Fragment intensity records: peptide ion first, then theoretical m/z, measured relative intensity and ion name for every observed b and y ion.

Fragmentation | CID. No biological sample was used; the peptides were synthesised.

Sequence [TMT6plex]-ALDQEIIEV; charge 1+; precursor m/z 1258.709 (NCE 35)
1012.588 / 100 (b7+)
1141.630 / 95 (b8+)
899.504 / 90 (b6+)
786.419 / 60 (b5+)
529.318 / 41 (b3+)
657.377 / 11 (b4+)
414.291 / 3 (b2+)

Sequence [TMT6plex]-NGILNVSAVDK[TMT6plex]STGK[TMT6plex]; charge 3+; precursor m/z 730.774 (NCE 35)
489.821 / 100 (y5++)
839.001 / 30 (y12++)
1212.679 / 25 (b10+)
514.319 / 14 (b3+)
782.459 / 14 (y11++)
924.054 / 14 (y14++)
376.276 / 13 (y1+)
840.514 / 13 (b6+)
675.903 / 11 (y9++)
741.446 / 11 (b5+)
621.377 / 10 (y4+)
627.403 / 9 (b4+)
547.335 / 8 (y6++)
785.472 / 8 (b11++)
596.869 / 7 (y7++)
632.387 / 7 (y8++)
908.022 / 7 (b14++)
978.635 / 7 (y5+)
1093.662 / 7 (y6+)
401.235 / 6 (b2+)
433.297 / 6 (y2+)
534.345 / 6 (y3+)
344.213 / 5 (b1+)
828.988 / 5 (b12++)
879.512 / 5 (b13++)
895.543 / 5 (y13++)
927.546 / 5 (b7+)
998.583 / 5 (b8+)
1097.652 / 4 (b9+)
1350.799 / 3 (y9+)
1192.730 / 2 (y7+)
1263.767 / 1 (y8+)

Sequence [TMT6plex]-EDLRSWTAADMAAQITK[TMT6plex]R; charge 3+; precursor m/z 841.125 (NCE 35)
574.345 / 100 (y8++)
687.846 / 92 (b10++)
1024.567 / 88 (y16++)
474.240 / 44 (b2+)
633.424 / 42 (y3+)
788.885 / 36 (b12++)
1147.682 / 36 (y8+)
945.604 / 32 (y6+)
1174.128 / 32 (b17++)
1374.685 / 32 (b10+)
753.419 / 28 (y12++)
889.975 / 24 (y14++)
1016.641 / 22 (y7+)
888.433 / 20 (b14++)
824.404 / 14 (b13++)
746.509 / 10 (y4+)
874.567 / 10 (y5+)
702.895 / 8 (y11++)
743.425 / 8 (b4+)
1082.081 / 8 (y17++)
359.213 / 6 (b1+)
473.306 / 6 (y6++)
508.772 / 6 (b6++)
830.457 / 6 (b5+)
968.025 / 6 (y15++)
995.499 / 6 (b16++)
437.787 / 4 (y5++)
532.377 / 4 (y2+)
587.324 / 4 (b3+)
630.333 / 4 (b9++)
667.377 / 4 (y10++)
1262.709 / 4 (y9+)
1505.831 / 4 (y12+)
372.216 / 2 (b4++)
415.732 / 2 (b5++)
594.814 / 2 (b8++)
631.858 / 2 (y9++)

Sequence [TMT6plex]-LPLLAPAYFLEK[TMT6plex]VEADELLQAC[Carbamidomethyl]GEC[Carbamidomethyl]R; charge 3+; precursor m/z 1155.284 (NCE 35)
1561.299 / 100 (y25++)
1364.170 / 26 (y21++)
1115.150 / 20 (b16++)
1235.551 / 15 (y10+)
1399.688 / 12 (y22++)
737.512 / 7 (b5+)
1292.756 / 6 (b19++)
1421.615 / 6 (y12+)
343.254 / 5 (b1+)
666.475 / 5 (b4+)
1003.995 / 5 (y15++)
1356.785 / 5 (b20++)
1456.230 / 5 (y23++)
1565.351 / 5 (b24++)
880.340 / 4 (y7+)
1022.118 / 4 (b14++)
1179.672 / 4 (b17++)
1550.657 / 4 (y13+)
553.391 / 3 (b3+)
752.281 / 3 (y6+)
993.424 / 3 (y8+)
1106.508 / 3 (y9+)
1125.059 / 3 (y17++)
1350.578 / 3 (y11+)
1392.304 / 3 (b21++)
1457.861 / 3 (b11+)
1649.726 / 3 (y14+)
681.244 / 2 (y5+)
908.063 / 2 (b12++)
957.597 / 2 (b13++)
1057.637 / 2 (b15++)
1068.666 / 2 (b8+)
1512.772 / 2 (y24++)
1198.593 / 1 (y18++)
1645.366 / 1 (b25++)

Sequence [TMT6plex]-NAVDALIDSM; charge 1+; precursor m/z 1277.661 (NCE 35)
1041.578 / 100 (b8+)
813.467 / 61 (b6+)
629.346 / 58 (b4+)
926.551 / 48 (b7+)
700.383 / 32 (b5+)
1128.610 / 25 (b9+)
514.319 / 12 (b3+)
415.250 / 5 (b2+)

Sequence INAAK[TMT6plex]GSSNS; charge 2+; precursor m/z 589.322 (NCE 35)
536.801 / 100 (b9++)
475.759 / 33 (y8++)
727.466 / 29 (b5+)
451.178 / 14 (y5+)
879.473 / 14 (y7+)
808.436 / 12 (y6+)
871.520 / 12 (b7+)
950.510 / 12 (y8+)
958.552 / 10 (b8+)
479.780 / 9 (b8++)
532.780 / 9 (y9++)
784.488 / 8 (b6+)
299.171 / 7 (b3+)
436.264 / 7 (b7++)
440.240 / 6 (y7++)
228.134 / 5 (b2+)
370.208 / 5 (b4+)
394.157 / 4 (y4+)
220.093 / 3 (y2+)
392.748 / 2 (b6++)
307.125 / 1 (y3+)
364.237 / 1 (b5++)

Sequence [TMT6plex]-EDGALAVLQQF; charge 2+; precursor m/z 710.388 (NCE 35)
885.488 / 100 (b7+)
998.572 / 44 (b8+)
535.287 / 42 (y4+)
786.419 / 33 (b6+)
1126.631 / 33 (b9+)
294.145 / 18 (y2+)
634.356 / 18 (y5+)
422.203 / 12 (y3+)
602.298 / 12 (b4+)
715.382 / 10 (b5+)
818.477 / 6 (y7+)
889.514 / 4 (y8+)
474.240 / 3 (b2+)
359.213 / 1 (b1+)

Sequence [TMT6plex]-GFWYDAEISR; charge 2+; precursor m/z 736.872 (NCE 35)
898.430 / 100 (b5+)
575.315 / 99 (y5+)
1098.509 / 27 (b7+)
375.235 / 17 (y3+)
620.339 / 12 (b3+)
434.260 / 10 (b2+)
1039.484 / 9 (y8+)
853.405 / 8 (y7+)
1211.593 / 8 (b8+)
1298.625 / 7 (b9+)
690.342 / 6 (y6+)
783.403 / 6 (b4+)
969.467 / 6 (b6+)
1186.553 / 5 (y9+)
287.192 / 4 (b1+)
504.278 / 2 (y4+)
345.674 / 1 (y6++)
593.780 / 1 (y9++)

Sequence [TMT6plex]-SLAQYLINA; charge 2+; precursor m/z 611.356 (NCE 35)
1018.613 / 100 (b7+)
905.509 / 71 (y8+)
792.425 / 32 (y7+)
204.098 / 24 (y2+)
629.382 / 16 (b4+)
317.202 / 13 (b1+)
593.329 / 11 (y5+)
430.266 / 8 (y4+)
501.323 / 8 (b3+)

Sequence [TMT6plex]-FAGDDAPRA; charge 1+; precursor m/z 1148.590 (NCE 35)
1059.542 / 100 (b8+)
414.246 / 69 (y4+)
529.273 / 45 (y5+)
735.351 / 37 (b5+)
806.388 / 21 (b6+)
620.324 / 11 (b4+)
343.209 / 7 (y3+)
772.358 / 5 (y8+)
644.300 / 4 (y6+)
701.321 / 3 (y7+)
448.276 / 2 (b2+)
505.297 / 2 (b3+)
377.239 / 1 (b1+)
903.441 / 1 (b7+)

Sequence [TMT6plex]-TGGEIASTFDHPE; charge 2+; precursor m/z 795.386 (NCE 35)
1208.600 / 100 (b10+)
673.333 / 99 (b11++)
721.859 / 86 (b12++)
1016.468 / 30 (y9+)
573.259 / 26 (y10++)
574.303 / 26 (b4+)
758.425 / 26 (b6+)
1345.659 / 25 (b11+)
687.387 / 20 (b5+)
1093.573 / 15 (b9+)
630.281 / 14 (y12++)
845.457 / 13 (b7+)
245.113 / 11 (y2+)
745.315 / 10 (y6+)
946.504 / 10 (b8+)
644.267 / 9 (y5+)
382.172 / 7 (y3+)
832.347 / 4 (y7+)
903.384 / 4 (y8+)
1259.554 / 4 (y12+)
497.199 / 3 (y4+)
601.770 / 3 (y11++)
331.218 / 2 (b1+)
388.239 / 2 (b2+)
445.261 / 2 (b3+)
1202.532 / 2 (y11+)
452.196 / 1 (y8++)
508.738 / 1 (y9++)
1145.511 / 1 (y10+)